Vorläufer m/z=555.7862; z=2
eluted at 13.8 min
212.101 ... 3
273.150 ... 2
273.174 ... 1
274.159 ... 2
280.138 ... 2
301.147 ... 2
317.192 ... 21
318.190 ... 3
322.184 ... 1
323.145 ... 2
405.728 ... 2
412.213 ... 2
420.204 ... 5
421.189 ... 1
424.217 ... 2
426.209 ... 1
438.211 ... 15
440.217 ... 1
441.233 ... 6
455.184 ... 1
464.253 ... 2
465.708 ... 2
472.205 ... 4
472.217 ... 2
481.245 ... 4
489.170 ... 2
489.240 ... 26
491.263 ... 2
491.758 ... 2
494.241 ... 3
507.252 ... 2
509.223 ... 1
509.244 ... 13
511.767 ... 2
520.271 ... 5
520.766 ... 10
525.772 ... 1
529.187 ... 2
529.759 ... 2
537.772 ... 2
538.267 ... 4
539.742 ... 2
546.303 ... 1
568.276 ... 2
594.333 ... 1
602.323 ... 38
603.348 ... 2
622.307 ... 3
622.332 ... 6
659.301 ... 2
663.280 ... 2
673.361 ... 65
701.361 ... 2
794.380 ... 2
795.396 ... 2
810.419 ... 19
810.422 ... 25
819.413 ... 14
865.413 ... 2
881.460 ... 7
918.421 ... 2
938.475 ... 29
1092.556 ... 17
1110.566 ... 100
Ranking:
- ATGAHAIGDAAR	high
Mods: none | Formula: C45H75N17O16 | Monoisotopic mass: 1109.5578 Da | Error: +0.1 ppm | Intensity explained: 74% | Bond coverage: 9 of 11 | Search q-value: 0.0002 | Organism: Caulobacter vibrioides | Order not shown by the fragments: G8-D9, A11-R12
Marked peaks:
212.101 ... 3 b3-H2O
273.150 ... 2 unassigned
273.174 ... 1 unassigned
274.159 ... 2 unassigned
280.138 ... 2 int AHA
301.147 ... 2 b4
317.192 ... 21 y3
318.190 ... 3 unassigned
322.184 ... 1 int HAI
323.145 ... 2 unassigned
405.728 ... 2 unassigned
412.213 ... 2 unassigned
420.204 ... 5 b5-H2O
421.189 ... 1 unassigned
424.217 ... 2 unassigned
426.209 ... 1 unassigned
438.211 ... 15 b5
440.217 ... 1 unassigned
441.233 ... 6 y9++
455.184 ... 1 unassigned
464.253 ... 2 unassigned
465.708 ... 2 unassigned
472.205 ... 4 unassigned
472.217 ... 2 y5-NH3
481.245 ... 4 unassigned
489.170 ... 2 unassigned
489.240 ... 26 y5
491.263 ... 2 unassigned
491.758 ... 2 unassigned
494.241 ... 3 unassigned
507.252 ... 2 unassigned
509.223 ... 1 unassigned
509.244 ... 13 b6
511.767 ... 2 unassigned
520.271 ... 5 y11++
520.766 ... 10 unassigned
525.772 ... 1 unassigned
529.187 ... 2 unassigned
529.759 ... 2 unassigned
537.772 ... 2 unassigned
538.267 ... 4 unassigned
539.742 ... 2 unassigned
546.303 ... 1 unassigned
568.276 ... 2 unassigned
594.333 ... 1 a7
602.323 ... 38 y6
603.348 ... 2 unassigned
622.307 ... 3 unassigned
622.332 ... 6 b7
659.301 ... 2 unassigned
663.280 ... 2 unassigned
673.361 ... 65 y7
701.361 ... 2 unassigned
794.380 ... 2 b9
795.396 ... 2 unassigned
810.419 ... 19 unassigned
810.422 ... 25 y8
819.413 ... 14 unassigned
865.413 ... 2 b10
881.460 ... 7 y9
918.421 ... 2 unassigned
938.475 ... 29 y10
1092.556 ... 17 unassigned
1110.566 ... 100 precursor

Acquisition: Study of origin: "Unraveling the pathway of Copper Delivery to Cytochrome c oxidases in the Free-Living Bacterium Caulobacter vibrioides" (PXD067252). Derived from Caulobacter vibrioides NA1000. The sample: strain: NA1000; material: whole cells. The protease here was trypsin. Acquired on timsTOF Pro.